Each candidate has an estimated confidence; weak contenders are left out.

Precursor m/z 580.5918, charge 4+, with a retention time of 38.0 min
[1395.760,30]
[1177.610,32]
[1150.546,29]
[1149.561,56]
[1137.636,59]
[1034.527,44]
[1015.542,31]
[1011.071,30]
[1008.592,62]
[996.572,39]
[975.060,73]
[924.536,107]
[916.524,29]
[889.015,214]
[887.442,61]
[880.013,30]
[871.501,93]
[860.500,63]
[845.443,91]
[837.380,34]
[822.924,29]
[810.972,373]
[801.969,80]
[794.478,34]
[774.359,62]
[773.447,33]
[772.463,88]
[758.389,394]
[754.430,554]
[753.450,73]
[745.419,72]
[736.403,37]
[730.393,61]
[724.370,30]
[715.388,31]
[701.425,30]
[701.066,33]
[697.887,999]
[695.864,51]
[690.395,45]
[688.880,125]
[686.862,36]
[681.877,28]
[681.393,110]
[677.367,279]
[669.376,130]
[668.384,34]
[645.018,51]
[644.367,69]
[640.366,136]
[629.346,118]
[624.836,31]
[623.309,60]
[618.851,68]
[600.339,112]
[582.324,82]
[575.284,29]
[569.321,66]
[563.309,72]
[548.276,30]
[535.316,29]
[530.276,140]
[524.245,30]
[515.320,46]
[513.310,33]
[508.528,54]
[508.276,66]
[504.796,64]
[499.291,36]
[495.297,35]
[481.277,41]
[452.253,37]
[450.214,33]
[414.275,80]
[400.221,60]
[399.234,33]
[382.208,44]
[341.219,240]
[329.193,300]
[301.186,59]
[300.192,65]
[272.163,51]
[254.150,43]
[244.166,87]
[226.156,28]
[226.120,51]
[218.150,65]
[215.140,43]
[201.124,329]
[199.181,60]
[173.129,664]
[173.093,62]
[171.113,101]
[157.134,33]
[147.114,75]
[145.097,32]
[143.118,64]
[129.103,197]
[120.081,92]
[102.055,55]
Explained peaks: 147.114 = y1, 218.150 = y2, 414.275 = y4, 515.320 = y5, 644.367 = y6, 772.463 = y7, 1008.592 = y9, 504.796 = y9++, 1137.636 = y10, 569.321 = y10++, 618.851 = y11++, 669.376 = y12++, 697.887 = y13++, 754.430 = y14++, 810.972 = y15++, 860.500 = y16++, 889.015 = y17++, 924.536 = y18++, 975.060 = y19++, 201.124 = b2, 300.192 = b3, 600.339 = b7, 668.384 = b20+++, 129.103 = y1-H2O, 688.880 = y13-H2O++, 745.419 = y14-H2O++, 801.969 = y15-H2O++, 880.013 = y17-H2O++, 582.324 = b7-H2O, 681.393 = b8-H2O, 794.478 = b9-H2O, 173.129 = a2, 143.118 = int VA-CO, 145.097 = int AT-CO, 171.113 = int VA, 173.093 = int AT, 254.150 = int VAT-H2O, 272.163 = int VAT, 102.055 = immonium E
Peptide call: SLVATAGVLLGTVEHVKETPVAK
Estimated confidence: secure
Close rivals: none found
Molecular formula: C104H179N27O32; Calculated mass: 2318.3209 Da; Mass error: +7.4 ppm; Cleavages seen: 20 of 22; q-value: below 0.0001; Protein match: Diaminopimelate decarboxylase (lysA, Q6LXZ3); Taxon: Methanococcus maripaludis; Measured neutral mass: 2318.338 Da; Residues whose order the peaks leave open: S1-L2, H15-V16
Probably mixed in: IREMVELPMRYPELFDKLGIEPPK [z=5] - 244.166 = y2, 341.219 = y3, 399.234 = b3, 530.276 = b4, 629.346 = b5, 640.366 = y6, 753.450 = y7, 758.389 = b6, 996.572 = y9

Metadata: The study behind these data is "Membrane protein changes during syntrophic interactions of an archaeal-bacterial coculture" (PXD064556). Organisms in this study: Nitratidesulfovibrio vulgaris str. Hildenborough and Methanococcus maripaludis S2. Recorded for this sample: treatment: monoculture; material: whole cells; medium: CCMA medium, anaerobic, 37 °C; time: stationary phase. Proteins were cut into peptides with trypsin. Measured on Orbitrap Exploris 480 (HCD).